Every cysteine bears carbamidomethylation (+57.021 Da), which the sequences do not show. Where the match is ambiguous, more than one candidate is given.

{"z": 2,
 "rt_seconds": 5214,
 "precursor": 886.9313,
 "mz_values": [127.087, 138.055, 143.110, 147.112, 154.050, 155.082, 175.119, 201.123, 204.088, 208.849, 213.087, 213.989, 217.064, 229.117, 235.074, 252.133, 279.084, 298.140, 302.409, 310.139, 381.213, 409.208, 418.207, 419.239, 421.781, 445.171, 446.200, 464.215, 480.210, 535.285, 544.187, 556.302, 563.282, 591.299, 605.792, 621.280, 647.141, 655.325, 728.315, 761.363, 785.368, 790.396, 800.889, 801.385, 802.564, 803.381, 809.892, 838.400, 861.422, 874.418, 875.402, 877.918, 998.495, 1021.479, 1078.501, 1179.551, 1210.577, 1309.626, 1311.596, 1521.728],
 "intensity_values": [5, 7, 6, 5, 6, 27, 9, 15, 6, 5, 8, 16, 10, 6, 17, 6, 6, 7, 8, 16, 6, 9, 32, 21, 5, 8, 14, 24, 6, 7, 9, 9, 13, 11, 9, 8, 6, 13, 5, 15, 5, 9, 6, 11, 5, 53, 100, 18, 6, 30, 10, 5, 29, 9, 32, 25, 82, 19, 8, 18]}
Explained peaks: 175.12 is y(1) +R, 419.24 is y(3) +PF, 556.30 is y(4) +H, 790.40 is y(6) +AY, 998.50 is y(8) +HA, 1210.58 is y(10) +PD, 605.79 is y(10)^2, 1309.63 is y(11) +V, 655.33 is y(11)^2, 1521.73 is y(13) +PD, 761.36 is y(13)^2, 809.89 is y(14)^2 +P, 838.40 is y(15)^2 +G, 155.08 is b(2) +PG, 252.13 is b(3) +P, 464.22 is b(5) +PD, 563.28 is b(6) +V, 800.89 is y(14)-H2O^2, 801.39 is y(14)-NH3^2, 446.20 is b(5)-H2O, 127.09 is a(2), 535.29 is a(6), 877.92 is parent-H2O^2, 213.09 is internal-PD, 310.14 is internal-PPD, 409.21 is internal-PPDV
Top candidate: PGPPDVPDHAAYHPFR
Match probability: 99%
Modifications: none
Formula: C82H113N23O22
Calculated monoisotopic mass: 1771.8431 Da
Bonds covered: 10 of 15
Neutral mass: 1771.848 Da
Cleavage: one end was not made by the enzyme
Order taken from the database: P4-D5, P7-D8, H9-A10, A11-Y12, P14-F15

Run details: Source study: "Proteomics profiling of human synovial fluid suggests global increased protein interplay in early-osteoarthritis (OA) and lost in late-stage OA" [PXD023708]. Species: Homo sapiens. Sample conditions: material: synovial fluid; clinical group: knee osteoarthritis. The sample was digested using trypsin. Instrument: Q Exactive HF-X (fragmentation by HCD).